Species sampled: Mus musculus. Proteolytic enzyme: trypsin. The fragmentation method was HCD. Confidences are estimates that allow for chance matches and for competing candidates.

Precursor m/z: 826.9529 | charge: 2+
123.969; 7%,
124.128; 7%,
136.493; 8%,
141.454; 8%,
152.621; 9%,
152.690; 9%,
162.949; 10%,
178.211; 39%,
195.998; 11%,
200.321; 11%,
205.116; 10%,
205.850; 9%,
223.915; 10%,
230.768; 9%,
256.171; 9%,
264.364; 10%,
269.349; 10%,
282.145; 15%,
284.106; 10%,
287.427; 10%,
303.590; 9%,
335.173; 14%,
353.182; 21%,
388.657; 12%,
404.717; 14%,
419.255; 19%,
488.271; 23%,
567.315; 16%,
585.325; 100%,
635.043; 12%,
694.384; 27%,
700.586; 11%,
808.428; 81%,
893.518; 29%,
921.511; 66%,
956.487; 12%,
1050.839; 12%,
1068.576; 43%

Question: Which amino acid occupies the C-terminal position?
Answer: It is leucine or isoleucine (L/I).

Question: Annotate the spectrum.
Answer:
282.145  int PPS
353.182  int PPSA
419.255  b1
488.271  y5
567.315  y6-H2O
585.325  y6
694.384  b3
808.428  b4
893.518  a5
921.511  b5
1068.576  b6

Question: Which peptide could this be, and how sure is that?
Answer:
* [TMTpro]-NFQNIFPPSATL 0.99

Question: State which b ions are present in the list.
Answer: b1, b3, b4, b5 and b6.